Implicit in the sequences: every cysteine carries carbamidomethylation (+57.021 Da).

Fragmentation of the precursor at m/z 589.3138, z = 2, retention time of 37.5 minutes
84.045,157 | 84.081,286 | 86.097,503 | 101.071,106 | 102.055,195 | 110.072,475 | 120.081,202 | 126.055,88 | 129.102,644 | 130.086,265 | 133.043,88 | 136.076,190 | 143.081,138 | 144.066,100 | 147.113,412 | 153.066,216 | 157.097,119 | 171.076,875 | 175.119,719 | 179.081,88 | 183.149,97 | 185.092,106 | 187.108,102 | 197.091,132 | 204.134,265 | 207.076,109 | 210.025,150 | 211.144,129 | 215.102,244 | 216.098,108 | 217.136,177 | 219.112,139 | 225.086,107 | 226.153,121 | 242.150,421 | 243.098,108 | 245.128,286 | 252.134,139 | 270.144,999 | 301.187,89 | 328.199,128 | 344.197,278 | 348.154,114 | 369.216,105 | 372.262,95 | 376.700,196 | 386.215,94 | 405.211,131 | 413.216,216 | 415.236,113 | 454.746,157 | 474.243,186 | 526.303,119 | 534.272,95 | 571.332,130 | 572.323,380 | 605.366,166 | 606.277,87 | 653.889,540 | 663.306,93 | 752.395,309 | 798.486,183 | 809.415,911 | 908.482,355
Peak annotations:
y(1) 147.113
y(3) 413.216
y(4) 526.303
y(6) 752.395
y(6)²⁺ 376.700
y(7) 809.415
y(7)²⁺ 405.211
y(8) 908.482
y(8)²⁺ 454.746
b(2) 171.076
b(3) 270.144
b(4) 369.216
y(1)-H2O 129.102
y(1)-NH3 130.086
b(2)-H2O 153.066
b(3)-H2O 252.134
a(2) 143.081
a(3) 242.150
int(GV) 157.097
imm. E-H2O 84.045
imm. K-NH3 84.081
imm. L/I 86.097
imm. E 102.055
imm. H 110.072
Peptide matches:
* [Acetyl]-AGVVGPELHEK	0.65

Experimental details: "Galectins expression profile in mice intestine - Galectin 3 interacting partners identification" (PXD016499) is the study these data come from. Sample from Mus musculus. Recorded for this sample: strain: C57BL/6; material: jejunum enterocytes. Enzymatic digestion was performed using trypsin. Dissociation method: HCD.